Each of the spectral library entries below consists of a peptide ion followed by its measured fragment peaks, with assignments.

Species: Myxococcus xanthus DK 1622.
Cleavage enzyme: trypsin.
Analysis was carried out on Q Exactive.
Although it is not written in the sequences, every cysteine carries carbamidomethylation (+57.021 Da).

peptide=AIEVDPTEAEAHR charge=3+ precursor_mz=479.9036
<pre>
[101.071] 0.05
[102.055] 0.09 <imm E>
[110.072] 0.06 <imm H>
[115.087] 0.04
[116.071] 0.04
[120.081] 0.08
[129.102] 0.12
[131.081] 0.05
[136.076] 0.06
[147.113] 0.04
[157.134] 1.00 <a2>
[159.076] 0.07
[169.097] 0.03
[169.133] 0.04
[171.113] 0.12 <internal-PT-28>
[173.128] 0.09
[175.119] 0.26 <y1>
[181.096] 0.03 <internal-PT-18>
[183.113] 0.19
[185.092] 0.08 <internal-DP-28>
[185.128] 0.27 <b2>
[187.071] 0.04
[199.108] 0.09 <internal-PT>
[201.123] 0.30 <internal-EV-28>
[204.134] 0.05
[211.107] 0.13 <internal-EV-18>
[213.087] 0.05 <internal-DP>
[215.139] 0.05 <internal-IE-28>
[217.082] 0.04
[226.118] 0.07
[229.118] 0.07 <internal-EV>
[243.134] 0.04 <internal-IE>
[288.203] 0.04
[296.123] 0.03
[310.141] 0.04
[312.178] 0.04 <y2>
[314.171] 0.04 <b3>
[319.171] 0.05
[326.135] 0.06
[365.216] 0.15
[383.214] 0.12 <y3>
[398.192] 0.04 <y7-18^2>
[422.732] 0.09
[432.257] 0.08
[446.717] 0.05 <y8-18^2>
[455.722] 0.35 <y8^2>
[469.746] 0.03
[471.754] 0.11
[512.257] 0.11 <y4>
[513.236] 0.08 <y9^2>
[545.342] 0.05
[583.294] 0.22 <y5>
[600.291] 0.06
[660.380] 0.09
[712.336] 0.19 <y6>
[729.426] 0.06
[730.417] 0.05
[731.406] 0.06
[754.465] 0.05
[758.416] 0.05
[813.384] 0.17 <y7>
[844.461] 0.03
[910.437] 0.28 <y8>
[1025.463] 0.10 <y9>
</pre>
Certainty: very strong, 99%

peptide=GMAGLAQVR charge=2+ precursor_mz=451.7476
<pre>
[66.656] 0.08
[70.066] 0.26
[72.082] 0.47 <imm V>
[74.061] 0.04
[84.045] 0.07 <imm Q-17>
[84.081] 0.20
[86.097] 1.00 <imm L/I>
[101.071] 0.12 <imm Q>
[102.056] 0.03
[104.053] 0.06 <imm M>
[110.072] 0.11
[112.087] 0.04 <imm R-17>
[113.071] 1.00
[115.087] 0.04
[120.081] 0.12
[129.066] 0.06 <internal-AG>
[129.102] 0.27
[136.076] 0.09
[141.066] 0.05
[141.102] 0.07
[143.118] 0.09 <internal-GL-28>
[147.113] 0.05
[157.097] 0.03
[158.092] 0.06 <y1-17>
[159.076] 0.03
[161.074] 0.70 <a2>
[169.097] 0.04
[171.113] 0.17 <internal-GL>
[173.128] 0.12
[175.119] 0.33 <y1>
[183.149] 0.04
[185.165] 0.03
[189.069] 0.57 <b2>
[197.129] 0.05
[199.181] 0.04
[200.103] 0.03 <internal-AQ>
[201.123] 0.05
[219.149] 0.05
[229.139] 0.04
[242.150] 0.08 <internal-AGL>
[257.131] 0.03
[257.161] 0.03 <y2-17>
[260.106] 0.06 <b3>
[274.187] 0.06 <y2>
[299.172] 0.03 <internal-AQV>
[315.202] 0.06
[317.128] 0.03 <b4>
[322.188] 0.06
[345.226] 0.04
[354.215] 0.03
[367.169] 0.03
[402.250] 0.09 <y3>
[473.283] 0.42 <y4>
[474.280] 0.11
[561.321] 0.04
[586.368] 0.11 <y5>
[643.388] 0.50 <y6>
[660.372] 0.08
[674.401] 0.09
[675.388] 0.03
[714.425] 0.52 <y7>
[731.409] 0.03
[733.337] 0.03
[788.426] 0.10
</pre>
Certainty: very strong, 99%

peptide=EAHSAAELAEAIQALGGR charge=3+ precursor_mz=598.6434
<pre>
[129.102] 0.21
[130.086] 0.04
[136.076] 0.07
[147.113] 0.07
[155.082] 0.07
[157.134] 0.20 <internal-LA-28>
[158.093] 0.12 <y1-17>
[171.113] 0.05 <internal-LG>
[172.108] 0.05 <internal-QA-28>
[173.092] 0.09 <a2>
[175.119] 0.21 <y1>
[176.107] 0.07
[183.149] 0.04
[185.129] 0.15 <internal-LA>
[200.104] 0.06 <internal-QA>
[201.087] 0.34 <b2>
[215.139] 0.04
[232.141] 0.12 <y2>
[242.150] 0.12 <internal-IQ>
[262.150] 0.05
[272.132] 0.11
[276.167] 0.06
[289.162] 0.55 <y3>
[292.169] 0.13
[296.161] 0.04 <internal-AEL-18>
[313.187] 0.11 <internal-AIQ>
[314.169] 0.07 <internal-AEL>
[319.177] 0.04
[338.146] 0.09 <b3>
[385.214] 0.07
[391.195] 0.05
[402.246] 0.44 <y4>
[405.192] 0.21 <b8^2>
[407.167] 0.05 <b4-18>
[425.179] 0.06 <b4>
[440.712] 0.24 <b9^2>
[473.283] 0.80 <y5>
[478.202] 0.09 <b5-18>
[484.225] 0.04
[496.217] 0.14 <b5>
[505.233] 0.19 <b10^2>
[540.755] 0.07 <b11^2>
[549.241] 0.06 <b6-18>
[567.251] 0.17 <b6>
[583.335] 0.11
[584.316] 0.26 <y6-17>
[601.342] 1.00 <y6>
[678.283] 0.12 <b7-18>
[685.330] 0.04
[696.295] 0.55 <b7>
[714.426] 0.41 <y7>
[751.374] 0.04
[767.334] 0.06
[785.465] 0.31 <y8>
[791.367] 0.11 <b8-18>
[809.379] 0.50 <b8>
[862.413] 0.07 <b9-18>
[880.417] 0.39 <b9>
[896.455] 0.05
[914.506] 0.21 <y9>
[985.551] 0.08 <y10>
[1009.455] 0.23 <b10>
[1062.495] 0.04 <b11-18>
[1080.497] 0.27 <b11>
</pre>
Certainty: very strong, 99%

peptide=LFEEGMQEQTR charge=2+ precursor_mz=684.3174
<pre>
[100.819] 0.06
[110.072] 0.05
[120.081] 0.98 <imm F>
[129.102] 0.07
[133.043] 0.08
[136.076] 0.29
[173.092] 0.05
[175.119] 0.37 <y1>
[201.086] 0.06
[230.114] 0.05 <internal-QT>
[233.165] 1.00 <a2>
[241.081] 0.05 <internal-EE-18>
[249.123] 0.05 <internal-FE-28>
[258.108] 0.08 <internal-QE>
[259.092] 0.06 <internal-EE>
[261.160] 0.40 <b2>
[268.617] 0.06
[275.080] 0.31
[276.167] 0.07 <y2>
[277.119] 0.19 <internal-FE>
[349.099] 0.07
[355.069] 0.05
[359.029] 0.20
[389.622] 0.05
[390.141] 0.06
[390.201] 0.05 <b3>
[404.225] 0.08 <y3>
[429.088] 0.08
[472.273] 0.07
[533.267] 0.16 <y4>
[560.291] 0.16
[604.281] 0.07
[648.271] 0.06
[661.328] 0.24 <y5>
[789.372] 0.06
[792.357] 0.20 <y6>
[793.379] 0.26
[812.446] 0.31
[849.386] 0.68 <y7>
[880.409] 0.09
[978.430] 0.43 <y8>
[979.421] 0.07
[994.450] 0.18
[1093.533] 0.08
[1107.473] 0.71 <y9>
</pre>
Certainty: very strong, 99%

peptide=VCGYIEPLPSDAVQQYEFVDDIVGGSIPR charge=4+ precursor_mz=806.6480
<pre>
[228.134] 0.04 <y4-17^2>
[247.144] 0.02 <internal-FV>
[255.146] 0.07 <y2-17>
[257.124] 0.06 <internal-QQ>
[260.107] 0.05 <b2>
[272.172] 0.21 <y2>
[282.108] 0.04 <internal-PSD-18>
[287.135] 0.04
[293.113] 0.07 <internal-YE>
[300.118] 0.14 <internal-PSD>
[314.207] 0.14
[317.126] 0.04 <b3>
[330.131] 0.06 <internal-VDD>
[371.157] 0.12 <internal-PSDA>
[381.123] 0.09 <internal-CGY>
[385.253] 0.07 <y3>
[403.160] 0.04 <internal-QYE-18>
[410.194] 0.04
[413.276] 0.09
[421.174] 0.03 <internal-QYE>
[452.197] 0.08 <a4>
[470.227] 0.10 <internal-PSDAV>
[472.289] 0.06 <y4>
[477.199] 0.06 <internal-FVDD>
[480.191] 0.09 <b4>
[494.207] 0.07 <internal-CGYI>
[529.311] 0.22 <y5>
[565.279] 0.04 <a5>
[586.331] 1.00 <y6>
[593.276] 0.10 <b5>
[598.282] 0.07 <internal-PSDAVQ>
[623.248] 0.08
[685.399] 0.50 <y7>
[694.322] 0.06 <a6>
[722.318] 0.27 <b6>
[726.340] 0.07
[769.303] 0.04
[798.478] 0.05 <y8>
[819.373] 0.06 <b7>
[904.462] 0.04 <a8>
[913.510] 0.09 <y9>
[932.453] 0.25 <b8>
[936.478] 0.04
[937.470] 0.04
[947.456] 0.05
[947.943] 0.10
[975.504] 0.05
[1004.487] 0.03
[1018.434] 0.09
[1019.455] 0.04
[1028.537] 0.20 <y10>
[1045.552] 0.04
[1046.540] 0.05
[1127.605] 0.07 <y11>
[1165.517] 0.05
[1228.583] 0.04
[1274.677] 0.06 <y12>
[1302.606] 0.04 <b12>
[1401.681] 0.04 <b13>
[1403.707] 0.04 <y13>
[1494.644] 0.05
[1538.706] 0.04
[1539.705] 0.05
[1566.791] 0.05 <y14>
</pre>
Certainty: very strong, 99%